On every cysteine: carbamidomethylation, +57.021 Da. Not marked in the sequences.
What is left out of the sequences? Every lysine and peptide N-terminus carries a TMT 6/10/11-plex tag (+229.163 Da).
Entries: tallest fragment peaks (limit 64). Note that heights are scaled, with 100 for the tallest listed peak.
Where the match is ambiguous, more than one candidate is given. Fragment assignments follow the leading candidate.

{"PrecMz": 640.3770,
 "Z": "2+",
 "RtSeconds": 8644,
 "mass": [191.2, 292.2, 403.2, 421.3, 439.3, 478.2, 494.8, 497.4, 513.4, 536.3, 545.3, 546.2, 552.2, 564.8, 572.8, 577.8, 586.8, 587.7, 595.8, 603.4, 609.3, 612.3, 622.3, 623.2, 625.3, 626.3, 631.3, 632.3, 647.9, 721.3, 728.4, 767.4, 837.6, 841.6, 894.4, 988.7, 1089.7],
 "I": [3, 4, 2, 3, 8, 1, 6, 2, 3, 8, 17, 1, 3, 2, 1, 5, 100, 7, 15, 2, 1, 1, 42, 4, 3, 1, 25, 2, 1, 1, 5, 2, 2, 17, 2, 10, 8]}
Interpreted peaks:
191.2 y2
292.2 y3
439.3 y4
552.2 y5
767.4 y8
513.4 b3
728.4 b6
841.6 b7
988.7 b8
1089.7 b9
421.3 y4-H2O
631.3 precursor-H2O++
Interpretation: GLISGAIFTTA
Estimated confidence: very strong, 99%
Mods: only the fixed ones
Calculated mass: 1278.7386 Da
Error: +0.6 ppm
Matched intensity: 28%
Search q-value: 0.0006
Protein: Membrane carrier 4 (PAPYR_9238, M4QWA2)
Location: 110-120
Taxon: Paratrimastix pyriformis
Precursor neutral mass: 1278.739 Da
Termini: one end was not made by the enzyme
Residues the ladder does not order: G1-I3, S4-A6, T10-A11

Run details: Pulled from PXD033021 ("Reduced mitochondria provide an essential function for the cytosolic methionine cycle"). The analysed material came from Paratrimastix pyriformis. Sample details: material: cells; tmt channels: differential centrifugation subcellular fractions (LOPIT). The digesting enzyme was trypsin. Recorded with CID fragmentation (instrument: Orbitrap Fusion). The fragment scans are low resolution (about ±0.5 m/z).